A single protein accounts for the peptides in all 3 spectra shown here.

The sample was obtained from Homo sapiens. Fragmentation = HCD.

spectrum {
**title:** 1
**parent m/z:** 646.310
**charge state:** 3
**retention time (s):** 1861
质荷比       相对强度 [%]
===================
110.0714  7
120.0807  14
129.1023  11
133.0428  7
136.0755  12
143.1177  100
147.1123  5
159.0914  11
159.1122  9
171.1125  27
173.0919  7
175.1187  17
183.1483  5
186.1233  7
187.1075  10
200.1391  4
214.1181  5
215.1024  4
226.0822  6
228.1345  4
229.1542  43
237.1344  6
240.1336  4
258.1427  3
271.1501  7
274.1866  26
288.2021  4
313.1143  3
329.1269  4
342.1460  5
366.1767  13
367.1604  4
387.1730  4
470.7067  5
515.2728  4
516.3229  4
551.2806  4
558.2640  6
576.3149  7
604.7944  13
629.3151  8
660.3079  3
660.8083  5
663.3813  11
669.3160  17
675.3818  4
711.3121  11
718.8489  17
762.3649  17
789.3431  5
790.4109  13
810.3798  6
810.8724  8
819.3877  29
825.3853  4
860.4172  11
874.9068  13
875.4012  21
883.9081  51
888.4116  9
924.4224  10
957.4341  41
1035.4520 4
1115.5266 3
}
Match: GIENSVEC[Carbamidomethyl]RNDFLEVR, probability 0.99
Peak identities: 175.1187 is y1 | 274.1866 is y2 | 663.3813 is y5 | 604.7944 is y9^2 | 669.3160 is y10^2 | 718.8489 is y11^2 | 762.3649 is y12^2 | 819.3877 is y13^2 | 883.9081 is y14^2 | 171.1125 is b2 | 711.3121 is b12^2 | 660.3079 is y10-H2O^2 | 660.8083 is y10-NH3^2 | 810.3798 is y13-H2O^2 | 810.8724 is y13-NH3^2 | 874.9068 is y14-H2O^2 | 875.4012 is y14-NH3^2 | 143.1177 is a2 | 159.1122 is internal SV-CO | 187.1075 is internal SV | 271.1501 is internal RN | 120.0807 is imm F | 133.0428 is imm C(cam)

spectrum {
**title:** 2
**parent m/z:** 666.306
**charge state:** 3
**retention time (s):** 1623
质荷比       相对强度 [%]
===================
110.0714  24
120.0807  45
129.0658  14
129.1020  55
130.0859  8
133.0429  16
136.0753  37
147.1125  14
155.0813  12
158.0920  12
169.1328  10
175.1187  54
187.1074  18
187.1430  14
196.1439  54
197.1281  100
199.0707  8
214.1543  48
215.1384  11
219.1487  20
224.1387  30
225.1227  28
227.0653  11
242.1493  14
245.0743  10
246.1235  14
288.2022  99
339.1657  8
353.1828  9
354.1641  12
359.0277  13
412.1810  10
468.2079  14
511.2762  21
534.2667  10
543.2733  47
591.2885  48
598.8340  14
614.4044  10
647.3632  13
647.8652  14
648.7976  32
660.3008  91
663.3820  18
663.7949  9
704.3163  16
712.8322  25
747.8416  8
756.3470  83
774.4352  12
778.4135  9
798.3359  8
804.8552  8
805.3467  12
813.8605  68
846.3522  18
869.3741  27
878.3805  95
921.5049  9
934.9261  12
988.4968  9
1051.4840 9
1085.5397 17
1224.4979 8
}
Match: QLEDSQDC[Carbamidomethyl]SRDFVEIR, probability 0.99
Peak identities: 175.1187 is y1 | 288.2022 is y2 | 663.3820 is y5 | 778.4135 is y6 | 511.2762 is y8^2 | 591.2885 is y9^2 | 648.7976 is y10^2 | 712.8322 is y11^2 | 756.3470 is y12^2 | 813.8605 is y13^2 | 878.3805 is y14^2 | 934.9261 is y15^2 | 242.1493 is b2 | 158.0920 is y1-NH3 | 704.3163 is y11-NH3^2 | 804.8552 is y13-H2O^2 | 805.3467 is y13-NH3^2 | 869.3741 is y14-H2O^2 | 224.1387 is b2-H2O | 225.1227 is b2-NH3 | 353.1828 is b3-H2O | 354.1641 is b3-NH3 | 468.2079 is b4-H2O | 846.3522 is b14-H2O^2 | 214.1543 is a2 | 660.3008 is parent-H2O^3 | 227.0653 is internal ED-H2O | 245.0743 is internal ED | 120.0807 is imm F | 133.0429 is imm C(cam)

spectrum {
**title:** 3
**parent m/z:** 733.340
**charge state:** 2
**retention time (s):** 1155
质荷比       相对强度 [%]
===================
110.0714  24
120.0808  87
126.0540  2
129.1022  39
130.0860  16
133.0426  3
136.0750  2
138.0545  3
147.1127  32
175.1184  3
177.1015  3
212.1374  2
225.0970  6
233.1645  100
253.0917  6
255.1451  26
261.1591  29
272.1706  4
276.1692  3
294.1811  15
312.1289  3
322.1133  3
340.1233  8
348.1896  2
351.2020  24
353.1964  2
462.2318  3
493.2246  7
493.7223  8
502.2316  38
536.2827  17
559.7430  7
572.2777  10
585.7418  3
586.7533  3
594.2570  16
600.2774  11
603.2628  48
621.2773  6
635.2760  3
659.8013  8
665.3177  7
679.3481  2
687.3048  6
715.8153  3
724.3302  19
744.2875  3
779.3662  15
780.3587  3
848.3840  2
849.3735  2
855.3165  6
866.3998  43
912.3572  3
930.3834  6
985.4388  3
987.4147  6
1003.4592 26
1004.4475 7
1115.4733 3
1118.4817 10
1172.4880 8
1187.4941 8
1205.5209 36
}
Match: FISDHSNEGQGFK, probability 0.99
Peak identities: 147.1127 is y1 | 294.1811 is y2 | 351.2020 is y3 | 536.2827 is y5 | 665.3177 is y6 | 779.3662 is y7 | 866.3998 is y8 | 1003.4592 is y9 | 502.2316 is y9^2 | 1118.4817 is y10 | 559.7430 is y10^2 | 1205.5209 is y11 | 603.2628 is y11^2 | 659.8013 is y12^2 | 261.1591 is b2 | 348.1896 is b3 | 600.2774 is b5 | 687.3048 is b6 | 930.3834 is b8 | 987.4147 is b9 | 1115.4733 is b10 | 1172.4880 is b11 | 586.7533 is b11^2 | 129.1022 is y1-H2O | 130.0860 is y1-NH3 | 276.1692 is y2-H2O | 462.2318 is y4-NH3 | 848.3840 is y8-H2O | 849.3735 is y8-NH3 | 985.4388 is y9-H2O | 493.2246 is y9-H2O^2 | 493.7223 is y9-NH3^2 | 1187.4941 is y11-H2O | 594.2570 is y11-H2O^2 | 233.1645 is a2 | 572.2777 is a5 | 724.3302 is parent-H2O^2 | 225.0970 is internal HS | 253.0917 is internal DH | 322.1133 is internal SDH-H2O | 340.1233 is internal SDH | 110.0714 is imm H | 120.0808 is imm F

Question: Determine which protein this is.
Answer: Cubilin (CUBN, O60494).